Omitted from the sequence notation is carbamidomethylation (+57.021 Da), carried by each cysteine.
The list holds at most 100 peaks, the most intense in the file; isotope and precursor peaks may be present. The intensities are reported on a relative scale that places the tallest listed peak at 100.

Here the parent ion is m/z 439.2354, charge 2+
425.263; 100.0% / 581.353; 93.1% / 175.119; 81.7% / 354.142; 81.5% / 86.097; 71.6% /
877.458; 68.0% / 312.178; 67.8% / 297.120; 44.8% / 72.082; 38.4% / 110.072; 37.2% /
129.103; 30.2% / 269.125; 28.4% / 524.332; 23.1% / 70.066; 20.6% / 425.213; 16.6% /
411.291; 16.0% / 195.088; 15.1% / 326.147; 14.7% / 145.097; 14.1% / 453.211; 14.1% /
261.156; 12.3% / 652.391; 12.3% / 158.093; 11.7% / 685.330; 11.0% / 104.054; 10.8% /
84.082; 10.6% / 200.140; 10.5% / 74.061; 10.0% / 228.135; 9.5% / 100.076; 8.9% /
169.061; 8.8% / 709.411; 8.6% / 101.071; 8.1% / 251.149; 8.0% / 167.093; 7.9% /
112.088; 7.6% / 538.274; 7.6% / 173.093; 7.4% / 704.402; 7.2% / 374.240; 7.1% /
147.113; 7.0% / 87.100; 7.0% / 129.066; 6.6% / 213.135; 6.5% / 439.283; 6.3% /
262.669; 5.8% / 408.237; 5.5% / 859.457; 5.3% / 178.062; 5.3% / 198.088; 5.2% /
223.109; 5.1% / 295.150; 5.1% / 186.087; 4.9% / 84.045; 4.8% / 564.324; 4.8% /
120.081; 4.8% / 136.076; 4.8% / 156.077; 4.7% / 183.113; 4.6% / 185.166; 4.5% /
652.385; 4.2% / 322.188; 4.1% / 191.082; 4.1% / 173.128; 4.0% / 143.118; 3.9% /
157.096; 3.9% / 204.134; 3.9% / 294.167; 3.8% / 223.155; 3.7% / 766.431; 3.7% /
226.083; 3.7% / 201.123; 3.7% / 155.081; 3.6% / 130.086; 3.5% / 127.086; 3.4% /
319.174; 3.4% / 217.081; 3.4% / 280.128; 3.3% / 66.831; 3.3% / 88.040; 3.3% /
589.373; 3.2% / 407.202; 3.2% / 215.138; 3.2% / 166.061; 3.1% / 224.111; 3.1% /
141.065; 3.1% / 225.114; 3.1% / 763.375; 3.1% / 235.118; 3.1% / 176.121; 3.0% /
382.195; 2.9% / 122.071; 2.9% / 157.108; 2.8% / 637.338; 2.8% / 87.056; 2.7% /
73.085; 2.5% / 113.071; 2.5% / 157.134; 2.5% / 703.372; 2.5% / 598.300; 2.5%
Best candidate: (-17.03)-QGGAGVLHR
Assignment confidence: confident
Competing matches: none
Modifications: cyclisation to pyroglutamate on the N-terminus | Formula: C37H60N14O11 | Calculated monoisotopic mass: 876.4566 Da | Matched intensity: 69% | Backbone bonds with an ion: 8 of 8 | Taxon: Streptomyces rimosus | Order taken from the database: none
Fragment ions:
425.263 → y3
581.353 → y5
175.119 → y1
354.142 → b5
86.097 → imm L/I
312.178 → y2
297.120 → b4
72.082 → imm V
110.072 → imm H
129.103 → GV-28 internal
269.125 → a4
524.332 → y4
425.213 → a6
326.147 → a5
453.211 → b6
652.391 → y6
158.093 → y1-17
228.135 → AGV internal
169.061 → b2
709.411 → y7
101.071 → imm Q
251.149 → LH internal
112.088 → imm R-17
87.100 → imm L/I isotope
129.066 → GA internal
262.669 → y4^2
408.237 → y3-17
198.088 → a3
295.150 → y2-17
186.087 → GGA internal
84.045 → a1
564.324 → y5-17
157.096 → GV internal
294.167 → y2-18
223.155 → LH-28 internal
766.431 → y8
226.083 → b3
141.065 → a2
176.121 → y1 isotope
157.108 → y1-18
73.085 → imm V isotope

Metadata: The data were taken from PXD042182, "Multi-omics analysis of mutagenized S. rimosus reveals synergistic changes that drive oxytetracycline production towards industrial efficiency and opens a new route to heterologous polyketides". Source species: Streptomyces rimosus subsp. rimosus. The sample: material: cells. Proteins were subjected to digestion with trypsin. Spectrometer: Q Exactive HF. Charge deconvolution was applied to those fragments whose charge was readable.